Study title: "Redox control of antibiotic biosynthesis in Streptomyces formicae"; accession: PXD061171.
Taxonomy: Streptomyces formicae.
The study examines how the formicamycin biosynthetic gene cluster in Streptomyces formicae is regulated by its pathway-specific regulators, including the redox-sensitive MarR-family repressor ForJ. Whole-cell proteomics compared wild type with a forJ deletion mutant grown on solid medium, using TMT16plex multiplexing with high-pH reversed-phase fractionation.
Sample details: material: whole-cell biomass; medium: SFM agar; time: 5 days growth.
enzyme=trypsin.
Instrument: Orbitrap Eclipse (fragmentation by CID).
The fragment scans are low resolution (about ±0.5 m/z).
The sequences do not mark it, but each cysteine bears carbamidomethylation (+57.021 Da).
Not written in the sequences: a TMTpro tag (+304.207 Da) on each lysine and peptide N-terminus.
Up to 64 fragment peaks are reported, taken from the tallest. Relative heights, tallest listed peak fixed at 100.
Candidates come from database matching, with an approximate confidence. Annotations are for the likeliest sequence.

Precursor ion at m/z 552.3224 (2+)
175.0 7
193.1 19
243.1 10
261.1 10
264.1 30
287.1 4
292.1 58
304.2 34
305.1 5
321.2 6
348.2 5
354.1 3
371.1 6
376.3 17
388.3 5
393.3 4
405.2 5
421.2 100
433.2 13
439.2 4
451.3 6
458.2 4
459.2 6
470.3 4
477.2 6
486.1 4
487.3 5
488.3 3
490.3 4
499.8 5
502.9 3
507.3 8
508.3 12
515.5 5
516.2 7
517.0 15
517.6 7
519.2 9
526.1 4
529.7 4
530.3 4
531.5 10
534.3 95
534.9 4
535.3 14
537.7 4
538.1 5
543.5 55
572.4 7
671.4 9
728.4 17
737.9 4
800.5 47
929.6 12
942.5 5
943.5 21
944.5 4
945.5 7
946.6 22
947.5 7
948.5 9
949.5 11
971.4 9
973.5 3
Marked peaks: 175.0 [y1]; 304.2 [y2]; 433.2 [y3]; 728.4 [y6]; 376.3 [b1]; 572.4 [b3]; 671.4 [b4]; 800.5 [b5]; 929.6 [b6]; 287.1 [y2-NH3]; 348.2 [a1]; 543.5 [precursor-H2O++]
First choice: APVVEER
Posterior probability: 98%
Mods: only the fixed ones
Precursor error: -0.4 ppm
Share of listed intensity explained: 27%
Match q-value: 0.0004
Residues whose order the peaks leave open: P2-V3